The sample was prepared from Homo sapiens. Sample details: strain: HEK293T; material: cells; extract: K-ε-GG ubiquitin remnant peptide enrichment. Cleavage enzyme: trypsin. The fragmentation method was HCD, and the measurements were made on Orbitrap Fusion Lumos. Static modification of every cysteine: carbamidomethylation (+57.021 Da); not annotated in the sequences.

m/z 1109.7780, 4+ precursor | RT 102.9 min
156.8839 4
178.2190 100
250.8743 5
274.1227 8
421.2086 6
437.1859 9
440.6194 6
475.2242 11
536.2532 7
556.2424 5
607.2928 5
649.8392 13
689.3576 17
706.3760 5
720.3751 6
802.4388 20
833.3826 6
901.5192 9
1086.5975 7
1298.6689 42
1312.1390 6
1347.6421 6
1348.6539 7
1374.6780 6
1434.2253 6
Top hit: LCYVALDFEQEMATAASSSSLEK[GG]SYELPDGQVITIGNER [0.90]
Mods: a diglycine remnant of ubiquitin on K23 | Elemental formula: C190H299N49O69S2 | Monoisotopic mass: 4435.0836 Da | Error: -0.2 ppm | Share of listed intensity explained: 55% | Bond coverage: 14 of 38 | Order not shown by the fragments: L1-C2, D7-A15, S17-E26, P28-D29, G30-Q31, T34-I35, G36-R39
Peak labels: 475.2242 = y4, 689.3576 = y6, 802.4388 = y7, 901.5192 = y8, 1086.5975 = y10, 1298.6689 = y12, 649.8392 = y12²⁺, 706.3760 = y13²⁺, 1312.1390 = y23²⁺, 1347.6421 = y24²⁺, 274.1227 = b2, 437.1859 = b3, 536.2532 = b4, 607.2928 = b5, 720.3751 = b6, 1374.6780 = y25-NH3²⁺